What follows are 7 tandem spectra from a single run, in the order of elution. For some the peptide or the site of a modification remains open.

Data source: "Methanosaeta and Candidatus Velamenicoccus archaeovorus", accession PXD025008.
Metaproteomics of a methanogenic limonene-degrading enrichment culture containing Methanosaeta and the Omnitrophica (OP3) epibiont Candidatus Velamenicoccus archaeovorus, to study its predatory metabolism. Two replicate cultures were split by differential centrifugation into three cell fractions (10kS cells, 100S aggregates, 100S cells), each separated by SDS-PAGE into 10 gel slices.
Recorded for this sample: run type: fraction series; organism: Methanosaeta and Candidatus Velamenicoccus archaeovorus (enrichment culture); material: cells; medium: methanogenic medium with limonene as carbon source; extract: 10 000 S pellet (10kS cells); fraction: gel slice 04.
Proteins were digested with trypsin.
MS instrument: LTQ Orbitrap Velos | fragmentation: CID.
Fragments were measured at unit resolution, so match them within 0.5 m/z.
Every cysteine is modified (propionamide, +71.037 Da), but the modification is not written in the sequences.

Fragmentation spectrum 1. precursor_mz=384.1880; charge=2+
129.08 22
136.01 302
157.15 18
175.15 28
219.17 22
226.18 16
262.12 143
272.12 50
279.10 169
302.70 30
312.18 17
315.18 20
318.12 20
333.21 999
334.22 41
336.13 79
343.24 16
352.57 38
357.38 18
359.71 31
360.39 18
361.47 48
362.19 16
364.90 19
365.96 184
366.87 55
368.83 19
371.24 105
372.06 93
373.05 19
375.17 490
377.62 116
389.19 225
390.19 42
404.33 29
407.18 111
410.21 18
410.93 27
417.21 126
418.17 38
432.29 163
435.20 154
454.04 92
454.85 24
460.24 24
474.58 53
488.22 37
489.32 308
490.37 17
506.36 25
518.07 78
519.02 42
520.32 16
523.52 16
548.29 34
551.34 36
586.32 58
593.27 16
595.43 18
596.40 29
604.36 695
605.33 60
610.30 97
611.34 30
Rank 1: YN[Deamidated]GVASR (99%)
Cleavages seen: 6 of 6
Measured neutral mass: 766.361 Da
Residues the ladder does not order: none
Matched peaks:
175.15 → y1
262.12 → b2-NH3 or y2
279.10 → b2
302.70 → y6++
318.12 → b3-H2O
333.21 → y3
336.13 → b3
375.17 → p-H2O++
407.18 → a4
417.21 → b4-H2O
432.29 → y4
435.20 → b4
488.22 → b5-H2O
489.32 → y5
490.37 → y5 isotope
506.36 → b5
586.32 → y6-H2O
604.36 → y6
605.33 → y6 isotope

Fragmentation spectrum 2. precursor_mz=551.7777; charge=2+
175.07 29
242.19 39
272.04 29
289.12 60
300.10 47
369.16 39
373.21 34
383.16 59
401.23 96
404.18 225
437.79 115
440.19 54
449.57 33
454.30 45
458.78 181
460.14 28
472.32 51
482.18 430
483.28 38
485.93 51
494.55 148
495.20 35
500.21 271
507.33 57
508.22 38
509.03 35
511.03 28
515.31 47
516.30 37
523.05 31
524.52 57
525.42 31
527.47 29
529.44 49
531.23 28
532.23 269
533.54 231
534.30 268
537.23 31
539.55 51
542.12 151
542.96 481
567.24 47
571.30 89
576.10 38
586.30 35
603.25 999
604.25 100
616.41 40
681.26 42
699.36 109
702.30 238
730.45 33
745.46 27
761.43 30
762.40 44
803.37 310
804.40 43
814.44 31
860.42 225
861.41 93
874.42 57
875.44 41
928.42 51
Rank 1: ADITVAQN[Deamidated]NR (95%)
Cleavages seen: 8 of 9
Measured neutral mass: 1101.541 Da
Residues the ladder does not order: A1-D2
Matched peaks:
175.07 → y1
289.12 → y2
300.10 → b3
373.21 → a4
383.16 → b4-H2O
401.23 → b4
404.18 → y3
458.78 → y8++
482.18 → b5-H2O
483.28 → b5-H2O isotope
500.21 → b5
532.23 → y4
542.96 → p-H2O++
571.30 → b6
586.30 → y5-NH3
603.25 → y5
604.25 → y5 isotope
681.26 → b7-H2O
699.36 → b7
702.30 → y6
803.37 → y7
804.40 → y7 isotope
814.44 → b8
928.42 → b9

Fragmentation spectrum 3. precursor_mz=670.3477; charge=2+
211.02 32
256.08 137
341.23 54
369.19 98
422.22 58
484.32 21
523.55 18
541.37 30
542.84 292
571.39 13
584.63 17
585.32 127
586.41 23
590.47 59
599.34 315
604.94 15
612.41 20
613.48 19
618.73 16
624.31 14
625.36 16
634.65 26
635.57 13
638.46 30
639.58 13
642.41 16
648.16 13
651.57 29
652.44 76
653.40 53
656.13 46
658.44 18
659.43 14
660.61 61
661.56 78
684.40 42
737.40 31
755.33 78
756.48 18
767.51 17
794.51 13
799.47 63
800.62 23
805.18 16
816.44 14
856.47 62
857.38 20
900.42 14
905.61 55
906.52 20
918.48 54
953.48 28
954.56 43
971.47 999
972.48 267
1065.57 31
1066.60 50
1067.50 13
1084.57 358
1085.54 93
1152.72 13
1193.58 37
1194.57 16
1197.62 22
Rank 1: AAILN[Deamidated]GDVYFQK (99%)
Cleavages seen: 10 of 11
Measured neutral mass: 1338.681 Da
Residues the ladder does not order: none
Matched peaks:
256.08 → b3
341.23 → a4
369.19 → b4
422.22 → y3
484.32 → b5
541.37 → b6
542.84 → y9++
585.32 → y4
586.41 → y4 isotope
599.34 → y10++
638.46 → b7-H2O
639.58 → b7-H2O isotope
661.56 → p-H2O++
684.40 → y5
737.40 → b8-H2O
755.33 → b8
756.48 → b8 isotope
799.47 → y6
800.62 → y6 isotope
856.47 → y7
857.38 → y7 isotope
918.48 → b9
953.48 → y8-H2O
971.47 → y8
972.48 → y8 isotope
1065.57 → b10
1066.60 → y9-H2O
1084.57 → y9
1085.54 → y9 isotope
1193.58 → b11
1194.57 → b11 isotope
1197.62 → y10

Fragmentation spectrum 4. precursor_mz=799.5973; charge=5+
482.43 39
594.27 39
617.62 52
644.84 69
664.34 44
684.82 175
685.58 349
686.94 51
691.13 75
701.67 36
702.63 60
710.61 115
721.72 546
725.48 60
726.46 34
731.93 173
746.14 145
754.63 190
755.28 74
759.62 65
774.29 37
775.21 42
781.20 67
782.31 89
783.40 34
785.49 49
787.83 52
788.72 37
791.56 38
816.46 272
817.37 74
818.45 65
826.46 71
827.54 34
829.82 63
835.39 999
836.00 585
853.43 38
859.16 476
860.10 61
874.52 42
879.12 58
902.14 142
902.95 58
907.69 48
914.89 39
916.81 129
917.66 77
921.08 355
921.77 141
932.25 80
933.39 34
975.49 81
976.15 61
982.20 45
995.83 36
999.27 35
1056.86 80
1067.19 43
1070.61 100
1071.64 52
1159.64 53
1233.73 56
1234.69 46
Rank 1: VGIVLDQTPFYGEAGGQVGDTGEIRNEGVHGYVSDTKK picked at isotope +1 (65%); else VGIVLDQTPFYGEAGGQVGDTGEIRN[Deamidated]EGVHGYVSDTKK (20%); else another sequence or form (15%)
Measured neutral mass: 3992.950 Da (M+1 peak)
Matched peaks, taking the likeliest candidate:
482.43 → b5
710.61 → b13++
721.72 → y20+++
725.48 → b7
726.46 → b7 isotope
746.14 → b14++
754.63 → y21+++
816.46 → y23+++
826.46 → b8
827.54 → b8 isotope
835.39 → y24+++
859.16 → y25+++
902.14 → y26+++
916.81 → y16++ or b18++
921.08 → y27+++
975.49 → y28+++
1056.86 → y30+++
1070.61 → b10
1071.64 → b10 isotope
1233.73 → b11
1234.69 → b11 isotope

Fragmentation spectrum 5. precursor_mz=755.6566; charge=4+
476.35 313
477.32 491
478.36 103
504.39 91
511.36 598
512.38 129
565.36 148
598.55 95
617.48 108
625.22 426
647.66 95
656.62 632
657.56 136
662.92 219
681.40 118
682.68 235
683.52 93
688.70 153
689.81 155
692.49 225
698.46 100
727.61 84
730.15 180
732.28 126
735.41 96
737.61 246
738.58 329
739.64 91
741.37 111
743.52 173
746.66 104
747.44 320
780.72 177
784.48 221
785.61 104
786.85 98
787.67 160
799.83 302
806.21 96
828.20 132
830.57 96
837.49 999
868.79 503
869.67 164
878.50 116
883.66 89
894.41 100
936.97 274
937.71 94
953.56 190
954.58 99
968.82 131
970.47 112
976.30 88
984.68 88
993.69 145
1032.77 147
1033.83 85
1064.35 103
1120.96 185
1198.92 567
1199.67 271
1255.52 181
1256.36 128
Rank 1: VLQGERPLAN[Deamidated]DNTELGRFDLVGIPAAPR (30%); else VLQGERPLANDN[Deamidated]TELGRFDLVGIPAAPR (25%); else VLQ[Deamidated]GERPLANDNTELGRFDLVGIPAAPR (20%); else VLQGERPLANDNTELGRFDLVGIPAAPR picked at isotope +1 (10%); else another sequence or form (15%)
Measured neutral mass: 3018.597 Da
Matched peaks, taking the likeliest candidate:
511.36 → y5
512.38 → y5 isotope
656.62 → y12++
681.40 → y7
780.72 → y8 or b7
799.83 → b22+++
806.21 → y15++
837.49 → b23+++
1064.35 → y20++ or b19++
1120.96 → y21++ or b20++
1198.92 → b22++
1255.52 → b23++

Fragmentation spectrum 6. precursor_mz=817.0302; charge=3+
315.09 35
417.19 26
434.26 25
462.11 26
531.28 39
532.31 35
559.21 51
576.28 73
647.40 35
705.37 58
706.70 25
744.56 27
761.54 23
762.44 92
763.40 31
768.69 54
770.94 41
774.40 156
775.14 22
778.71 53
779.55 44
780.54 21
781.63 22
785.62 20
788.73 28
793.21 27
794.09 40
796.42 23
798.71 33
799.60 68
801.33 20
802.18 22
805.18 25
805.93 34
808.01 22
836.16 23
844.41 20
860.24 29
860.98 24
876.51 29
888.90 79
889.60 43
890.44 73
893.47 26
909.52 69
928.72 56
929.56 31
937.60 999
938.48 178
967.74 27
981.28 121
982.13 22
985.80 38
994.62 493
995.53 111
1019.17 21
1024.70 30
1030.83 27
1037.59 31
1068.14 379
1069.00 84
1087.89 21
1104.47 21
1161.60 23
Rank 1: AGWFNPGYFKEDQFN[Deamidated]DDLER (98%)
Cleavages seen: 11 of 19
Measured neutral mass: 2448.069 Da
Residues the ladder does not order: A1-G2, P6-Y8, K10-D12, L18-R20
Matched peaks:
315.09 → b3
417.19 → y3
647.40 → y5
705.37 → y11++
762.44 → y6
763.40 → y6 isotope
774.40 → y18+++
893.47 → b8
909.52 → y7
937.60 → y15++
994.62 → y16++
1037.59 → y8
1068.14 → y17++

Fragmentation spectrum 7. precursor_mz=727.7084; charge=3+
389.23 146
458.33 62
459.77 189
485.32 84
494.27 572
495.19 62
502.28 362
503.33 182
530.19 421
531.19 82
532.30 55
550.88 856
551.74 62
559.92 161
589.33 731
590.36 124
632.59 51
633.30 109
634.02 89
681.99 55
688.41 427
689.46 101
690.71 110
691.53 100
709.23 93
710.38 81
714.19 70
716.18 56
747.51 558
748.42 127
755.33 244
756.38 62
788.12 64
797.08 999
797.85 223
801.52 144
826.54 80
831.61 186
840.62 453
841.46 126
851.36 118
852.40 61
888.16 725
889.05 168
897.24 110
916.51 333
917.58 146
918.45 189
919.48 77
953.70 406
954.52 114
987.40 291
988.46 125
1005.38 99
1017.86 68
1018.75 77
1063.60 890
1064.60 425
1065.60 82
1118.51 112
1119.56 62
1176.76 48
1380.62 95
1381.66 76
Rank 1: M[Oxidation]ID[Dehydrated]ATPQYSIFDIVSILEK (65%); else M[Oxidation]IDAT[Dehydrated]PQYSIFDIVSILEK (20%); else another sequence or form (15%)
Measured neutral mass: 2180.103 Da
Matched peaks, taking the likeliest candidate:
389.23 → y3
459.77 → b8++
485.32 → y4-NH3
494.27 → b9-H2O++
502.28 → y4
530.19 → b5
531.19 → b5 isotope
550.88 → b10-H2O++
559.92 → b10++
589.33 → y5
590.36 → y5 isotope
632.59 → y11++
633.30 → b11++
681.99 → b12-H2O++
688.41 → y6
689.46 → y6 isotope
690.71 → b12++
714.19 → y12++
747.51 → b13++
755.33 → b7
756.38 → b7 isotope
788.12 → b14-H2O++
797.08 → b14++
801.52 → y7
826.54 → y14++
831.61 → b15-H2O++
840.62 → b15++
888.16 → b16-H2O++
897.24 → b16++
916.51 → y8
917.58 → y8 isotope
918.45 → b8
919.48 → b8 isotope
953.70 → b17++
987.40 → b9-H2O
988.46 → b9-H2O isotope
1005.38 → b9
1063.60 → y9
1064.60 → y9 isotope
1118.51 → b10
1119.56 → b10 isotope
1176.76 → y10
1380.62 → b12
1381.66 → b12 isotope